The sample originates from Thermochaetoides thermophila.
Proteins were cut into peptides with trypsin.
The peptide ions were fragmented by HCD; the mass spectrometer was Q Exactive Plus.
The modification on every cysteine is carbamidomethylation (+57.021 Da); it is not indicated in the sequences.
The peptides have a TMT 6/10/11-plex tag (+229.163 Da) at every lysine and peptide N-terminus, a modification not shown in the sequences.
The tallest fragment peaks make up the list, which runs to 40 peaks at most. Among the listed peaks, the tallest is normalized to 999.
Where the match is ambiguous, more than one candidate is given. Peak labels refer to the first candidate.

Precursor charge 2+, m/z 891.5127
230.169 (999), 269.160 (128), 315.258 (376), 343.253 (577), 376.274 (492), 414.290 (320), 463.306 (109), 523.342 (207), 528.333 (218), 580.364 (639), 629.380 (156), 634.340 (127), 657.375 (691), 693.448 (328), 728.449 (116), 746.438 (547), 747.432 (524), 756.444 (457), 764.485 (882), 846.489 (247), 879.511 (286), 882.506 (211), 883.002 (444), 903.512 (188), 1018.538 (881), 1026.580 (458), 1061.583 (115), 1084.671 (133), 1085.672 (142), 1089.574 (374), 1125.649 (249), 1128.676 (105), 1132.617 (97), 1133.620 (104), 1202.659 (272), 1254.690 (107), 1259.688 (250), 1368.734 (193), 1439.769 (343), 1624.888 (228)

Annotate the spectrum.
{"cleaved tag": 230.169, "a1": 315.258, "b1": 343.253, "y1": 376.274, "b2": 414.290, "y2": 523.342, "b3": 528.333, "y3": 580.364, "a4": 629.380, "b4": 657.375, "y4": 693.448, "a5": 728.449, "b5": 756.444, "y5": 764.485, "y6": 879.511, "precursor-18^2+": 882.506, "precursor-17^2+": 883.002, "b6": 903.512, "b7": 1018.538, "y7": 1026.580, "a8": 1061.583, "b8": 1089.574, "y8": 1125.649, "b9": 1202.659, "y9": 1254.690, "b10": 1259.688, "y10": 1368.734, "y11": 1439.769}

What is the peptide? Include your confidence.
IANEVFDALGFK, probability 0.99

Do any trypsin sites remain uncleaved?
There are none.

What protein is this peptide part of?
Histidine--tRNA ligase, mitochondrial (CTHT_0057790, G0SCM8, Chaetomium thermophilum), residues 145 to 156.